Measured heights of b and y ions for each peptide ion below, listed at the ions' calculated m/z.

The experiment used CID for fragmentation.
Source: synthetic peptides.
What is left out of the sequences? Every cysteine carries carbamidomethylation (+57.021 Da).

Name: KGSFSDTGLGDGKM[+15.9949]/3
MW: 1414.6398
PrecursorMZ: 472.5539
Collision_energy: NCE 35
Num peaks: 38
137.0815 2 b3 2+
166.0532 124 y1
176.0885 2 y3 2+
186.1237 22 b2
233.6019 31 y4 2+
254.1317 18 b5 2+
262.1127 214 y5 2+
273.1557 7 b3
294.1482 22 y2
318.6547 104 y6 2+
347.1654 49 y7 2+
351.1697 97 y3
362.1690 28 b7 2+
390.6798 75 b8 2+
397.6893 57 y8 2+
420.2242 46 b4
447.2218 779 b9 2+
455.2028 216 y9 2+
466.1966 564 y4
498.7188 15 y10 2+
507.2562 95 b5
523.2181 999 y5
561.7567 193 b12 2+
572.2530 38 y11 2+
615.7690 50 y12 2+
622.2831 46 b6
625.8042 423 b13 2+
636.3021 79 y6
644.2797 625 y13 2+
693.3236 30 y7
723.3308 48 b7
780.3522 308 b8
794.3713 6 y8
893.4363 103 b9
909.3982 1 y9
950.4578 6 b10
1065.4847 2 b11
1122.5062 2 b12

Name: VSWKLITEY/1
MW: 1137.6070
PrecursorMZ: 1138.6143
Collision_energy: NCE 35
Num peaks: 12
373.1870 9 b3
412.1714 7 y3
501.2820 79 b4
525.2555 11 y4
614.3661 312 b5
638.3396 20 y5
727.4501 694 b6
766.4345 74 y6
828.4978 301 b7
952.5139 86 y7
957.5404 999 b8
1039.5459 11 y8

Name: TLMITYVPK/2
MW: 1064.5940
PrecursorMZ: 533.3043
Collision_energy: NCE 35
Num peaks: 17
215.1390 253 b2
244.1656 94 y2
304.1761 1 y5 2+
343.2340 39 y3
346.1795 111 b3
426.2384 138 y7 2+
459.2636 89 b4
482.7804 13 y8 2+
506.2973 74 y4
560.3112 31 b5
607.3450 247 y5
720.4291 314 y6
723.3746 29 b6
822.4430 106 b7
851.4695 999 y7
919.4957 14 b8
964.5536 4 y8

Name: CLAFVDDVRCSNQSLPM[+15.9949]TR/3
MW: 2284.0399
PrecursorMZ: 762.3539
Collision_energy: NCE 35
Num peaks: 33
274.1220 211 b2
276.1666 51 y2
317.1731 25 y5 2+
345.1591 438 b3
423.2020 23 y3
492.2275 191 b4
520.2548 738 y4
525.2559 48 y9 2+
538.7633 67 b9 2+
591.2960 283 b5
605.2712 74 y10 2+
633.3389 313 y5
662.2947 184 b11 2+
683.3217 153 y11 2+
706.3229 140 b6
720.3709 544 y6
732.8560 646 y12 2+
790.3694 209 y13 2+
821.3498 89 b7
826.8614 74 b14 2+
847.8829 270 y14 2+
848.4294 999 y7
897.4171 809 y15 2+
920.4182 223 b8
962.4724 157 y8
970.9513 326 y16 2+
1049.5044 38 y9
1076.5193 37 b9
1209.5350 20 y10
1236.5500 19 b10
1323.5820 10 b11
1365.6362 10 y11
1437.6250 9 b12

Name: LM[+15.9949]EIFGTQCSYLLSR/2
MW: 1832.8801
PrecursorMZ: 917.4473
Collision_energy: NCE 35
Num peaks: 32
261.1267 20 b2
262.1510 35 y2
375.2350 136 y3
390.1693 220 b3
488.3191 181 y4
503.2534 251 b4
513.7555 11 y8 2+
564.2793 4 y9 2+
592.7900 14 y10 2+
650.3218 179 b5
651.3824 141 y5
666.3243 36 y11 2+
707.3433 60 b6
722.8663 14 y12 2+
738.4145 166 y6
787.3876 89 y13 2+
808.3909 117 b7
860.9053 47 y14 2+
898.4451 403 y7
936.4495 58 b8
1026.5037 329 y8
1096.4802 57 b9
1127.5514 188 y9
1183.5122 55 b10
1184.5729 999 y10
1331.6412 949 y11
1346.5756 86 b11
1444.7253 156 y12
1459.6595 104 b12
1572.7437 102 b13
1573.7679 210 y13
1659.7756 32 b14

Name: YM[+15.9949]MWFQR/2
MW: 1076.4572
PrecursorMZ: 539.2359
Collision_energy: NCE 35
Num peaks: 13
175.1190 34 y1
303.1775 73 y2
311.1060 258 b2
384.1865 6 y5 2+
442.1465 140 b3
450.2459 241 y3
457.7042 80 y6 2+
628.2258 74 b4
636.3253 371 y4
767.3657 999 y5
775.2942 38 b5
903.3528 50 b6
914.4011 38 y6

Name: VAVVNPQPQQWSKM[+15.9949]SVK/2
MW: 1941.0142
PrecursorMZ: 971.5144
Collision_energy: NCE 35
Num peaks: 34
333.2133 22 y3
369.2496 44 b4
480.2487 31 y4
483.2926 96 b5
569.2897 7 y9 2+
580.3453 12 b6
608.3436 47 y5
617.8161 60 y10 2+
695.3756 84 y6
708.4039 107 b7
730.3718 524 y12 2+
731.8937 44 b13 2+
787.3932 465 y13 2+
836.9274 311 y14 2+
848.9274 58 b15 2+
881.4550 130 y7
886.4616 258 y15 2+
898.4616 97 b16 2+
921.9802 59 y16 2+
933.5153 19 b9
1009.5135 38 y8
1061.5739 43 b10
1137.5721 13 y9
1234.6249 790 y10
1247.6531 72 b11
1334.6852 24 b12
1362.6835 40 y11
1459.7362 999 y12
1462.7802 25 b13
1573.7792 244 y13
1609.8156 25 b14
1672.8475 35 y14
1696.8475 18 b15
1795.9160 16 b16

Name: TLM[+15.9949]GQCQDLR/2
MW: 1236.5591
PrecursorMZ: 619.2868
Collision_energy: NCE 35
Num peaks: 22
175.1190 8 y1
215.1390 26 b2
288.2030 214 y2
346.1632 9 y5 2+
362.1744 42 b3
403.2299 65 y3
410.1925 8 y6 2+
419.1959 10 b4
438.7032 3 y7 2+
512.2209 999 y8 2+
531.2885 72 y4
547.2545 47 b5
568.7630 56 y9 2+
691.3192 224 y5
707.2851 20 b6
819.3777 52 y6
835.3437 22 b7
876.3992 470 y7
950.3706 128 b8
1023.4346 182 y8
1063.4547 37 b9
1136.5187 1 y9

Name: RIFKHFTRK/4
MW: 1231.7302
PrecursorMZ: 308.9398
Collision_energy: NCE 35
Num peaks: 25
135.4254 18 y3 3+
147.1128 86 y1
152.1106 5 y2 2+
209.1341 24 b3 2+
228.1431 225 b5 3+
230.1345 664 y5 3+
270.1924 551 b2
272.8328 266 y6 3+
273.1815 266 b4 2+
276.1686 999 y4 2+
277.1659 346 b6 3+
303.2139 131 y2
321.8556 68 y7 3+
341.7110 152 b5 2+
344.6981 962 y5 2+
359.5503 18 y8 3+
362.8822 696 b8 3+
404.2616 278 y3
408.7456 281 y6 2+
415.2452 136 b6 2+
417.2609 500 b3
482.2798 125 y7 2+
545.3558 499 b4
551.3300 126 y4
688.3889 4 y5

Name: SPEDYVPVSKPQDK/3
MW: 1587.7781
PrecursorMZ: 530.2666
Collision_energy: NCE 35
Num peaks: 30
185.0921 100 b2
244.1292 10 y4 2+
262.1397 20 y2
308.1767 5 y5 2+
314.1347 88 b3
351.6927 31 y6 2+
390.1983 48 y3
401.2269 35 y7 2+
429.1616 130 b4
449.7533 999 y8 2+
487.2511 173 y4
499.2875 137 y9 2+
580.8192 232 y10 2+
592.2249 98 b5
600.3008 8 b11 2+
615.3461 36 y5
638.3326 588 y11 2+
664.3301 23 b12 2+
691.2933 216 b6
702.8539 797 y12 2+
721.8436 57 b13 2+
751.3803 69 y13 2+
788.3461 27 b7
801.4465 36 y7
887.4146 41 b8
898.4993 239 y8
974.4465 11 b9
997.5677 6 y9
1102.5415 4 b10
1160.6310 3 y10

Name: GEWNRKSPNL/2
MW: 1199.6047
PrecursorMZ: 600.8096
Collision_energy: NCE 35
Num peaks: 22
187.0713 34 b2
246.1448 88 y2
322.1510 14 b5 2+
343.1976 628 y3
373.1506 97 b3
386.1985 2 b6 2+
414.7379 72 y7 2+
430.2296 322 y4
478.2408 86 b8 2+
487.1936 271 b4
507.7776 999 y8 2+
535.2623 651 b9 2+
558.3246 134 y5
572.2989 62 y9 2+
643.2947 155 b5
714.4257 53 y6
771.3896 720 b6
828.4686 113 y7
858.4217 795 b7
955.4744 15 b8
1014.5479 51 y8
1069.5173 2 b9